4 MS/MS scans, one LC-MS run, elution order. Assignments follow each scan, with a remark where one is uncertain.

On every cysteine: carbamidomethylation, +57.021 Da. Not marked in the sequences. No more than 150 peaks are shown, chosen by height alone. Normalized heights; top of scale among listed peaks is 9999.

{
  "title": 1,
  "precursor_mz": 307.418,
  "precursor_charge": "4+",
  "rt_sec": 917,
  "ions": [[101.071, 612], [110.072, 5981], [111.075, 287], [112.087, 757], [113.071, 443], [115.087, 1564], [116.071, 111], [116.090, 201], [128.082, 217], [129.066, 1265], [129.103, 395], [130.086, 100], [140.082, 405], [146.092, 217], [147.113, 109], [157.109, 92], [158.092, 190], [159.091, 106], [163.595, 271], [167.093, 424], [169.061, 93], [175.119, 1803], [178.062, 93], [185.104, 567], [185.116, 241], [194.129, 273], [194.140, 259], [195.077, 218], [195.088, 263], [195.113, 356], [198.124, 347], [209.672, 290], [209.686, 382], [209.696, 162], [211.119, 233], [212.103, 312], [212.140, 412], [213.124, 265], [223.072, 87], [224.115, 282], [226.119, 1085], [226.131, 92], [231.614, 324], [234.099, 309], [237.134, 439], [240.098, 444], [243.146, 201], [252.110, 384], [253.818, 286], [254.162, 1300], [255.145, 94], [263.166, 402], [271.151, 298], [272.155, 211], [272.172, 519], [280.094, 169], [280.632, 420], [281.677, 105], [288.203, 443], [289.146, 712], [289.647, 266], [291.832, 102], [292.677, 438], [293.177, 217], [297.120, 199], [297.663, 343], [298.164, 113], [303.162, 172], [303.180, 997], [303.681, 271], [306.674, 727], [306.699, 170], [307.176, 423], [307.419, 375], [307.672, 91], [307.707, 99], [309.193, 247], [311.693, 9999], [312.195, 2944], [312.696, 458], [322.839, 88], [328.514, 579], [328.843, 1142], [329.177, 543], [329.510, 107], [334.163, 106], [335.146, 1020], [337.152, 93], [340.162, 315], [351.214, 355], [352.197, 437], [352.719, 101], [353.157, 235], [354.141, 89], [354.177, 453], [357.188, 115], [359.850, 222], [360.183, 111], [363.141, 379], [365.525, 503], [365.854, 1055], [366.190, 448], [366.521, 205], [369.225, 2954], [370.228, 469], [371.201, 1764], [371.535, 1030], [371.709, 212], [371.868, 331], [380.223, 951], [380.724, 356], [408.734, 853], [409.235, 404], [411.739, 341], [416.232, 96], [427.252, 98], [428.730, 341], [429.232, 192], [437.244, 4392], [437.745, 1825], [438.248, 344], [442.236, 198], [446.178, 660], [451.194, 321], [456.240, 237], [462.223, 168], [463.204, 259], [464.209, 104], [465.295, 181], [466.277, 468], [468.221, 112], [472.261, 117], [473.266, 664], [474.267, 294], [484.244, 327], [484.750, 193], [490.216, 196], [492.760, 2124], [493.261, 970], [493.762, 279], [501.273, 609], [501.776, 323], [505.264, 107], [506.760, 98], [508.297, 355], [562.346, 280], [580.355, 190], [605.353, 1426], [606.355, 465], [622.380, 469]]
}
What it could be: {"PQQGGHPRPPR": "almost certain, 99%"}
Identified fragments:
311.69 y5²⁺
110.07 imm(H)
437.24 y8²⁺
369.23 y3
312.20 y5²⁺ isotope
492.76 y9-NH3²⁺
437.75 y8²⁺ isotope
175.12 y1
605.35 y5-NH3
254.16 y2-H2O
226.12 b2
303.18 y5-NH3²⁺
493.26 y9-NH3²⁺ isotope
380.22 y6²⁺
408.73 y7²⁺
112.09 imm(R-NH3)
101.07 imm(Q)
501.27 y9²⁺
272.17 y2
622.38 y5
370.23 y3 isotope
606.36 y5-NH3 isotope
312.70 y5²⁺ 2nd isotope
354.18 b3
352.20 y3-NH3
167.09 internal GH-CO
409.24 y7²⁺ isotope
263.17 y4²⁺
252.11 internal GGH
307.42 precursor⁴⁺
195.11 internal PP
380.72 y6²⁺ isotope
351.21 y3-H2O
508.30 y4-NH3
198.12 a2
438.25 y8²⁺ 2nd isotope
428.73 y8-NH3²⁺
501.78 y9²⁺ isotope
451.19 b5-NH3
111.08 imm(H) isotope
253.82 y6³⁺
493.76 y9-NH3²⁺ 2nd isotope
303.68 y5-NH3²⁺ isotope
195.09 internal GH
185.12 y3²⁺
371.71 y6-NH3²⁺
429.23 y8-NH3²⁺ isotope
158.09 y1-NH3
303.16 precursor-NH3⁴⁺
468.22 b5
291.83 y8³⁺
255.15 y2-NH3
337.15 b3-NH3
157.11 y1-H2O
307.67 precursor⁴⁺ isotope

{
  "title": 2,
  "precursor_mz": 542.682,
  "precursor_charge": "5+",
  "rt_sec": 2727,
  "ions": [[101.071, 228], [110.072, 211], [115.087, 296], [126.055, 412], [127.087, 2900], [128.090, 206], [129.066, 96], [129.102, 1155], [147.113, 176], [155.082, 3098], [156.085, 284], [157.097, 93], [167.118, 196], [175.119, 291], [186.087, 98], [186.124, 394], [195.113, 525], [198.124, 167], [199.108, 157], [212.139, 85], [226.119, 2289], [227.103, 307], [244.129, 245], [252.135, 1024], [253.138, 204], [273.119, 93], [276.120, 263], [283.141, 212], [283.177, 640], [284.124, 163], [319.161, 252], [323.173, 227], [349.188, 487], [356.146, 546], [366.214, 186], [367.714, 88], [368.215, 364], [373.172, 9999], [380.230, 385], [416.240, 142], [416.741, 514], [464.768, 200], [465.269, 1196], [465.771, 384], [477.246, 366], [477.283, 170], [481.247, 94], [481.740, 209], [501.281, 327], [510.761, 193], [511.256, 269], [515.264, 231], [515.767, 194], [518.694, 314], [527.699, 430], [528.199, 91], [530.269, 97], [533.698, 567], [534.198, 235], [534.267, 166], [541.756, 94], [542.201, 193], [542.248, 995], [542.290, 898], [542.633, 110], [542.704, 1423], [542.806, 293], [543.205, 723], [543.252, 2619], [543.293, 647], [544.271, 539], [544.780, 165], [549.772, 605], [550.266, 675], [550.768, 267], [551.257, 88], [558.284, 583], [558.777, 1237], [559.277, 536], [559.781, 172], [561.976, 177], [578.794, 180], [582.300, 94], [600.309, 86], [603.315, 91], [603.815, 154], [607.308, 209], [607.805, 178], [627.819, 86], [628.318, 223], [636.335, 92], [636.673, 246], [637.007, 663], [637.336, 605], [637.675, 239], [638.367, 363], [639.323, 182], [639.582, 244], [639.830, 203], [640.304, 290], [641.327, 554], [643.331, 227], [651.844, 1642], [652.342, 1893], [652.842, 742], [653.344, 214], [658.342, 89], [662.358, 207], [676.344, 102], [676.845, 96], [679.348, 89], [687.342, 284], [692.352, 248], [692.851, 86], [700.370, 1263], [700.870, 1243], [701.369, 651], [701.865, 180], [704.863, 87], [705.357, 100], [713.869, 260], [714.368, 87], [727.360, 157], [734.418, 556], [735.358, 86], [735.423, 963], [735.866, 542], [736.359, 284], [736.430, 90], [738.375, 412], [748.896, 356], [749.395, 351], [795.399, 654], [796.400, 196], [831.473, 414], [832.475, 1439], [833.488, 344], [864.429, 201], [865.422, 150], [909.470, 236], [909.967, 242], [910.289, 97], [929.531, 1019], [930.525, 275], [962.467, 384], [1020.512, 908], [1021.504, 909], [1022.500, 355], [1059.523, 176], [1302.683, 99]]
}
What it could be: {"GPPPQGGN(deam)KPQGPPPPGKPQGPPPQGDK": "more likely than not, 65%", "GPPPQGGNKPQ(deam)GPPPPGKPQGPPPQGDK": "less likely, 35%"}
Localization is not certain.
Identified fragments (best match):
155.08 b2
127.09 a2
652.34 y13²⁺ isotope
651.84 y13²⁺
700.37 y14²⁺
700.87 y14²⁺ isotope
558.78 b12²⁺
129.10 y1-H2O
252.14 b3
1020.51 y10
652.84 y13²⁺ 2nd isotope
550.27 b12-NH3²⁺
795.40 y8
701.37 y14²⁺ 2nd isotope
283.18 internal PGK
549.77 b12-H2O²⁺
641.33 y6
559.28 b12²⁺ isotope
349.19 b4
738.38 y7
380.23 internal PPGK
477.25 b5
748.90 y15²⁺
749.40 y15²⁺ isotope
156.09 b2 isotope
550.77 b12-NH3²⁺ isotope
319.16 y3
244.13 y2-H2O
101.07 imm(Q)
323.17 internal PPQ
643.33 y13-NH3²⁺
653.34 y13²⁺ 3rd isotope
283.14 internal PQG
607.31 b13²⁺
128.09 a2 isotope
253.14 b3 isotope
796.40 y8 isotope
510.76 y10²⁺
701.87 y14²⁺ 3rd isotope
607.81 b13²⁺ isotope
147.11 y1
1059.52 b11
559.78 b12²⁺ 2nd isotope
477.28 internal PPPGK
534.27 b6
1302.68 y13
530.27 b11²⁺
603.32 y12²⁺

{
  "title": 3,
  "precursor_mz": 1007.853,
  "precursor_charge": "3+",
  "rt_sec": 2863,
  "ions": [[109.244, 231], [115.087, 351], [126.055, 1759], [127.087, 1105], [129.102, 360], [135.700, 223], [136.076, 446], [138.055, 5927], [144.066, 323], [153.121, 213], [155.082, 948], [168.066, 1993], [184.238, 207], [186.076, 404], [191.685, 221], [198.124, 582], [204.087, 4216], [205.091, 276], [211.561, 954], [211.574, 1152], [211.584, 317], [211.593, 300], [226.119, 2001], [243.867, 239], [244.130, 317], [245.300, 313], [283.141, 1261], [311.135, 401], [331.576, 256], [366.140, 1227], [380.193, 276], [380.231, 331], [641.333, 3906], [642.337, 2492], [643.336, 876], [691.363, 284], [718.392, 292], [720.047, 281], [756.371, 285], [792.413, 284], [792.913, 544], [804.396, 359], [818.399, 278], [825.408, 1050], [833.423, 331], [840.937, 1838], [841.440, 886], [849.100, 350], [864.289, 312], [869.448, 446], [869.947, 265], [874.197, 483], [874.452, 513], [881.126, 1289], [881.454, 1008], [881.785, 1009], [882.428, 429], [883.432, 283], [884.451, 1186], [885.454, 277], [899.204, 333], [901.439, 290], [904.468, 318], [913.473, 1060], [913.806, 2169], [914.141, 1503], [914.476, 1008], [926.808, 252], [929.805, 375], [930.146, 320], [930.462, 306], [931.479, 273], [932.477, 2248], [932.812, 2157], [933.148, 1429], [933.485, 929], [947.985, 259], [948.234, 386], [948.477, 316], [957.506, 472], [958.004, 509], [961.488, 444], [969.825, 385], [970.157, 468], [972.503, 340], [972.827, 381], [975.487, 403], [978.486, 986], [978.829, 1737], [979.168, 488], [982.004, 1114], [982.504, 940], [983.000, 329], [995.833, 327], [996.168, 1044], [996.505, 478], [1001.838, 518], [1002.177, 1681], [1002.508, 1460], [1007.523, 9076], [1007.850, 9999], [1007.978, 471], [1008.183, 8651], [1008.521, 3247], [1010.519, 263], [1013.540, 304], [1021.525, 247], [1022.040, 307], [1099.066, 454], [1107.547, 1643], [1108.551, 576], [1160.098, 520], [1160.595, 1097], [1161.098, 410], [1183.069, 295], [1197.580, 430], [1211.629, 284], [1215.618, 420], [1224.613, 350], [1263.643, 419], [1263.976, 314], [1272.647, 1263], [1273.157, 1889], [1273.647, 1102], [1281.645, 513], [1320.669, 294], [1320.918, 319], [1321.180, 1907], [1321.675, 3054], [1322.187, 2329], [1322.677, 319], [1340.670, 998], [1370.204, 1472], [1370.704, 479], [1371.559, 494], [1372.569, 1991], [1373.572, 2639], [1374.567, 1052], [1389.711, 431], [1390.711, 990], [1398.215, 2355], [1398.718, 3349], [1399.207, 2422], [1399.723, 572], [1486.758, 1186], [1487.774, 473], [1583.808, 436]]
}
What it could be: {"PQGPPPQGGNKPQGPPPPGKPQGPPPQGDKS picked at isotope +1": "highly likely, 90%"}
Identified fragments:
1398.72 y29²⁺ isotope
1321.68 y27²⁺ isotope
1398.22 y29²⁺
1322.19 y27²⁺ 2nd isotope
932.48 y29³⁺
913.81 y28³⁺ isotope
932.81 y29³⁺ isotope
226.12 b2
1321.18 y27²⁺
1273.16 y26²⁺ isotope
840.94 y17²⁺
1002.18 precursor-NH3³⁺ isotope
1107.55 y11
914.14 y28³⁺ 2nd isotope
1002.51 precursor-NH3³⁺ 2nd isotope
933.15 y29³⁺ 2nd isotope
1272.65 y26²⁺
283.14 b3
884.45 b19-H2O²⁺
1486.76 y15
982.00 y20²⁺
1160.60 y24²⁺ isotope
913.47 y28³⁺
825.41 y8
914.48 y28³⁺ 3rd isotope
1340.67 b14
1390.71 y14 isotope
982.50 y20²⁺ isotope
933.49 y29³⁺ 3rd isotope
841.44 y17²⁺ isotope
198.12 a2
1108.55 y11 isotope
792.91 y16²⁺ isotope
1160.10 y24²⁺
1001.84 precursor-NH3³⁺
958.00 b20²⁺ isotope
1487.77 y15 isotope
957.51 b20²⁺
869.45 y18²⁺
1583.81 y16
1389.71 y14
882.43 y9
1215.62 y25-NH3²⁺
1263.64 y26-H2O²⁺
1161.10 y24²⁺ 2nd isotope
380.23 internal PPGK
983.00 y20²⁺ 2nd isotope
792.41 y16²⁺
883.43 y9 isotope
380.19 b4
869.95 y18²⁺ isotope

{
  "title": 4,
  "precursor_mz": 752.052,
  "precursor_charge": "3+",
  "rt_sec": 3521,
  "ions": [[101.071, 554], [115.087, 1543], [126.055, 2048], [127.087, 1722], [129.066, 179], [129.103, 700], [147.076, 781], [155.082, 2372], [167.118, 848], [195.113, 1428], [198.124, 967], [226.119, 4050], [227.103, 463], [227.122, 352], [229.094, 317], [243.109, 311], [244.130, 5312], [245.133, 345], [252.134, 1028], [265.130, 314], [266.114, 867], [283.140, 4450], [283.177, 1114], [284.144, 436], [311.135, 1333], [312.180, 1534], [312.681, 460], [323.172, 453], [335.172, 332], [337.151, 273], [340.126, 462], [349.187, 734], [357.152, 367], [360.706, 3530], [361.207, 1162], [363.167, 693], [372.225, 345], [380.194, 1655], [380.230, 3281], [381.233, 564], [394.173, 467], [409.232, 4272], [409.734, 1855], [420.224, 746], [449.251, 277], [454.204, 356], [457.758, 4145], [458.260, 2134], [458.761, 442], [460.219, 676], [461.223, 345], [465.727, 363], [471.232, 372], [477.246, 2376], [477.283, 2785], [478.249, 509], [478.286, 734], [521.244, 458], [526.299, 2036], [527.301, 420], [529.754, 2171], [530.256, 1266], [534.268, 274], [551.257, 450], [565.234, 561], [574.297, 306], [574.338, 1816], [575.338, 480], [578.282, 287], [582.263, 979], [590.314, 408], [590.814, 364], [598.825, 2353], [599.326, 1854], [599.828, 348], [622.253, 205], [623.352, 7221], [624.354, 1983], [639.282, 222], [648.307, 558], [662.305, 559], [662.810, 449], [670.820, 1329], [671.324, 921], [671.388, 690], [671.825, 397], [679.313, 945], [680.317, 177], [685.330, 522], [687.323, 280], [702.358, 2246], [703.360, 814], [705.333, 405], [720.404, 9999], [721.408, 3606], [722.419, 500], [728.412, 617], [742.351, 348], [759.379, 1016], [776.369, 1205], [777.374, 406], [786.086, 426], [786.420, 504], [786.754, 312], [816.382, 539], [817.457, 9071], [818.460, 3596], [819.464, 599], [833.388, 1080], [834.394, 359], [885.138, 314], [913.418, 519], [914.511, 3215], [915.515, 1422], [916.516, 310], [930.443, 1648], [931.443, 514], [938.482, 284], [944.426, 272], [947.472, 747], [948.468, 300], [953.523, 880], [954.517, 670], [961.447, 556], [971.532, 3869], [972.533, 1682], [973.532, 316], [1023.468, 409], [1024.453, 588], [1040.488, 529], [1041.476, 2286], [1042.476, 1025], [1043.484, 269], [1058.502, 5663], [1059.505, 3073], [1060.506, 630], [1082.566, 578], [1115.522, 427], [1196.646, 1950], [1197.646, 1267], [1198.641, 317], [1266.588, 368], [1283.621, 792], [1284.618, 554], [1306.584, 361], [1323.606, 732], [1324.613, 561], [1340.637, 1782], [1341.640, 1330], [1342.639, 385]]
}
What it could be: {"PQGPPPQGGNQPQGPPPPPGKPQ": "almost certain, 99%"}
Identified fragments:
720.40 y7
817.46 y8
623.35 y6
1058.50 b11
244.13 y2
283.14 b3
409.23 y8²⁺
457.76 y9²⁺
226.12 b2
971.53 y10
721.41 y7 isotope
818.46 y8 isotope
360.71 y7²⁺
380.23 internal PPGK
914.51 y9
1059.51 b11 isotope
477.28 internal PPPGK
477.25 b5
155.08 internal GP
598.83 y12²⁺
1041.48 b11-NH3
702.36 b7
458.26 y9²⁺ isotope
526.30 y5
624.35 y6 isotope
1196.65 y12
409.73 y8²⁺ isotope
599.33 y12²⁺ isotope
574.34 internal PPPPGK
1340.64 b14
127.09 internal GP-CO
972.53 y10 isotope
380.19 b4
930.44 b10
312.18 y6²⁺
195.11 internal PP
915.52 y9 isotope
1341.64 b14 isotope
1197.65 y12 isotope
361.21 y7²⁺ isotope
283.18 internal PGK
252.13 internal GPP
1042.48 b11-NH3 isotope
759.38 b8
582.26 internal PQGGNQ
198.12 a2
266.11 b3-NH3
167.12 internal PP-CO
703.36 b7 isotope
1283.62 b13
147.08 y1
420.22 internal PPPQ
349.19 internal GPPP
478.29 internal PPPGK isotope
1323.61 b14-NH3
363.17 b4-NH3
460.22 b5-NH3
1060.51 b11 2nd isotope
819.46 y8 2nd isotope
1082.57 y11-NH3
381.23 internal PPGK isotope
1324.61 b14-NH3 isotope
101.07 imm(Q)
1284.62 b13 isotope
1040.49 b11-H2O
685.33 b7-NH3
913.42 b10-NH3
931.44 b10 isotope
478.25 b5 isotope
575.34 internal PPPPGK isotope
227.10 y2-NH3
312.68 y6²⁺ isotope
323.17 internal PPQ
551.26 internal PPQGGN
458.76 y9²⁺ 2nd isotope
284.14 b3 isotope
527.30 y5 isotope
590.31 y12-NH3²⁺
1342.64 b14 2nd isotope
1266.59 b13-NH3
357.15 internal QGGN
590.81 y12-NH3²⁺ isotope
454.20 internal PQGGN
227.12 b2 isotope
599.83 y12²⁺ 2nd isotope
742.35 b8-NH3
461.22 b5-NH3 isotope
245.13 y2 isotope
372.23 y3
1198.64 y12 2nd isotope
229.09 internal GGN
973.53 y10 2nd isotope
265.13 b3-H2O
243.11 internal NQ
916.52 y9 2nd isotope
574.30 b6
449.25 a5
534.27 internal PPPQGG
1043.48 b11-NH3 2nd isotope
129.07 y1-H2O

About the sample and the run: The specimen is from Homo sapiens. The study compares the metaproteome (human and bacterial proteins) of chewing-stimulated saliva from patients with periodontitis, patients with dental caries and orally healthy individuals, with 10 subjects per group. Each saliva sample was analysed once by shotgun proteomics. Recorded for this sample: material: stimulated saliva; extract: LysC and trypsin digest; method: nano-LC C18 reversed phase, Q Exactive HF, top12 DDA HCD. Dissociation method: HCD.